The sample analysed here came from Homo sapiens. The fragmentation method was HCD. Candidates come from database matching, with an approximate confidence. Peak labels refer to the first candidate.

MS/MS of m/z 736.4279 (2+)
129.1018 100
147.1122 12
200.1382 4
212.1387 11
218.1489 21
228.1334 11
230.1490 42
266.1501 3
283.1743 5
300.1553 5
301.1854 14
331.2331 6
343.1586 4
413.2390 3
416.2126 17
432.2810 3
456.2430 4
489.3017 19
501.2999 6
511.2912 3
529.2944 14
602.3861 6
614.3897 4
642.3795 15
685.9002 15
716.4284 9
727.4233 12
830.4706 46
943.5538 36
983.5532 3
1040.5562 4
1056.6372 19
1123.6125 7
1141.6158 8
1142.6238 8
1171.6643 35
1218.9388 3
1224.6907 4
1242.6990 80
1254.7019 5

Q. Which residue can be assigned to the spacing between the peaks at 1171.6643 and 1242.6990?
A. Observed difference: 71.0347. Matching residue: alanine (A). Residue mass: 71.0371.

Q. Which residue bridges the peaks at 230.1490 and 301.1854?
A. Peak-to-peak difference 71.0364; matches alanine (A), residue mass 71.0371.

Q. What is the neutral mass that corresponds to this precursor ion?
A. A neutral mass of 1470.841 Da follows from (m/z − 1.00728) × 2.

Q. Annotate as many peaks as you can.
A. 147.1122 [y1], 218.1489 [y2], 331.2331 [y3], 432.2810 [y4], 489.3017 [y5], 602.3861 [y6], 716.4284 [y7], 830.4706 [y8], 943.5538 [y9], 1056.6372 [y10], 1171.6643 [y11], 1242.6990 [y12], 685.9002 [y13++], 230.1490 [b2], 301.1854 [b3], 416.2126 [b4], 529.2944 [b5], 642.3795 [b6], 983.5532 [b9], 1141.6158 [b11], 1254.7019 [b12], 129.1018 [y1-H2O], 200.1382 [y2-H2O], 1224.6907 [y12-H2O], 212.1387 [b2-H2O], 283.1743 [b3-H2O], 1123.6125 [b11-H2O], 501.2999 [a5], 727.4233 [prec-H2O++], 228.1334 [internal IN], 300.1553 [internal ADL], 413.2390 [internal ADLI], 456.2430 [internal DLIN], 1142.6238 [b11 isotope]

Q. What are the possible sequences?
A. TKADLINNLGTIAK
Reliability: 99%

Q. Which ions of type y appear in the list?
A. y1, y2, y3, y4, y5, y6, y7, y8, y9, y10, y11, y12 and y13.

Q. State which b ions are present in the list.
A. b2, b3, b4, b5, b6, b9, b11 and b12.

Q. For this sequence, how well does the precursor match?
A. The theoretical value, m/z 736.4276, yields a relative error of +0.4 ppm.

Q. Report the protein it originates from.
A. Heat shock protein HSP 90-alpha A2 (HSP90AA2P, Q14568), residues 99 to 112 (other genes whose proteins hold it: 3).